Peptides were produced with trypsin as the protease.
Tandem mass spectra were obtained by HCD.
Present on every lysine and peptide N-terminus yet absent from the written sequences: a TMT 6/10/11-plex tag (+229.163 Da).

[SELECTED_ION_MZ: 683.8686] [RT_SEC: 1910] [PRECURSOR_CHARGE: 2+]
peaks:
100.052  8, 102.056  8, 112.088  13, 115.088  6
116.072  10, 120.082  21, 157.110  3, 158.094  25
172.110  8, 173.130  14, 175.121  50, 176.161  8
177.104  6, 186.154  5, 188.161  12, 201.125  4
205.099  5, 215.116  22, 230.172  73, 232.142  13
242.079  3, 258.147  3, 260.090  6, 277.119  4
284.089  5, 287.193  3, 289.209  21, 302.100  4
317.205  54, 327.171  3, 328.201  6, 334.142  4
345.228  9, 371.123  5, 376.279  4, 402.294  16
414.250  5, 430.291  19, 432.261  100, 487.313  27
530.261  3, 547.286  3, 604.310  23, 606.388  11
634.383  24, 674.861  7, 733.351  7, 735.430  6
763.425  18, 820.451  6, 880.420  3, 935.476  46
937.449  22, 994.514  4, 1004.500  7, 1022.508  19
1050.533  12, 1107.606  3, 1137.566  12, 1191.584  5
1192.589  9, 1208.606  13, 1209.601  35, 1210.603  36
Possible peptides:
* SIGFEGDSIGR (confident)
Chemical formula: C56[13C]4H96N15[15N]O20
Calculated monoisotopic mass: 1365.7091 Da
Matched intensity: 81%
Backbone bonds with an ion: 10 of 10
Residues whose order the peaks leave open: none
Assigned peaks:
- 102.056: Imm-E
- 112.088: Imm-R-NH3
- 120.082: Imm-F
- 157.110: y1-H2O
- 158.094: y1-NH3
- 173.130: int. SI-CO
- 175.121: y1
- 177.104: int. GF-CO
- 201.125: int. SI
- 205.099: int. GF
- 215.116: y2-NH3
- 230.172: intact tag
- 232.142: y2
- 242.079: int. GDS-H2O
- 258.147: int. SIG
- 260.090: int. GDS
- 277.119: int. FE
- 284.089: int. EGD-H2O
- 289.209: a1
- 302.100: int. EGD
- 317.205: b1
- 328.201: y3-NH3
- 334.142: int. GFE
- 345.228: y3
- 402.294: a2
- 414.250: y4-H2O
- 430.291: b2
- 432.261: y4
- 487.313: b3
- 530.261: y5-NH3
- 547.286: y5
- 604.310: y6
- 606.388: a4
- 634.383: b4
- 674.861: precursor-H2O++
- 733.351: y7
- 735.430: a5
- 763.425: b5
- 820.451: b6
- 880.420: y8
- 935.476: b7
- 937.449: y9
- 994.514: a8
- 1004.500: b8-H2O
- 1022.508: b8
- 1050.533: y10